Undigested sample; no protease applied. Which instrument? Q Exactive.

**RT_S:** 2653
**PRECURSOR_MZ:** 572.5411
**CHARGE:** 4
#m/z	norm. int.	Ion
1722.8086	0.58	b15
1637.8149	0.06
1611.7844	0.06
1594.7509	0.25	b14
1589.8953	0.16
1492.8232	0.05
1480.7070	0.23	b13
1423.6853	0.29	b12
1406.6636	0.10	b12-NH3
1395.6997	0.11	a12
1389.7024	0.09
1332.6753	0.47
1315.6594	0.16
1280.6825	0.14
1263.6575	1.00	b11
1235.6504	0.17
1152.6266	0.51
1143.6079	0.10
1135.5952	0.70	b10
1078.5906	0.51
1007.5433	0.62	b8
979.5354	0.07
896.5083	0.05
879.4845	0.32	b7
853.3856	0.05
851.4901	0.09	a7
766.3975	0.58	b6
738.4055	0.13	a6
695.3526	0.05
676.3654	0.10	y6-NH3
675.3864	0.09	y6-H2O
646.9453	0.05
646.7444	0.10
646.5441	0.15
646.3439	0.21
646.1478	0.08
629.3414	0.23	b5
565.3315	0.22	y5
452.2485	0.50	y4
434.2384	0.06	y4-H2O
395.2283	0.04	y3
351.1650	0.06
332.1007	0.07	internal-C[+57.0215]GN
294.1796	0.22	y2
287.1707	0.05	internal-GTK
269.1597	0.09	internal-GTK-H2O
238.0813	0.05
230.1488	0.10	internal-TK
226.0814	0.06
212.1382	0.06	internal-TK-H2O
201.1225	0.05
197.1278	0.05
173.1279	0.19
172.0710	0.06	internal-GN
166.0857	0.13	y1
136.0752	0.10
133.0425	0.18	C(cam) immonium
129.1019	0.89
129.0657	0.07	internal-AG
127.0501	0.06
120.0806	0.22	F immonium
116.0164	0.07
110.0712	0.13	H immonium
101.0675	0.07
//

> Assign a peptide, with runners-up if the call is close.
{"MREIVHIQAGQC[+57.0215]GNQIGTKF": 0.99}

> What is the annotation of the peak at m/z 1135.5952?
The peak at m/z 1135.5952 comes from b10, that is, the first 10 residues (MREIVHIQAG), charge 1+.

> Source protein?
Tubulin beta-6 chain (Tubb6, Q922F4), residues 1 to 20.

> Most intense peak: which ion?
m/z 1263.6575 is b11: the first 11 residues (MREIVHIQAGQ), charge 1+.

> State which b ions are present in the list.
b5, b6, b7, b8, b10, b11, b12, b13, b14 and b15.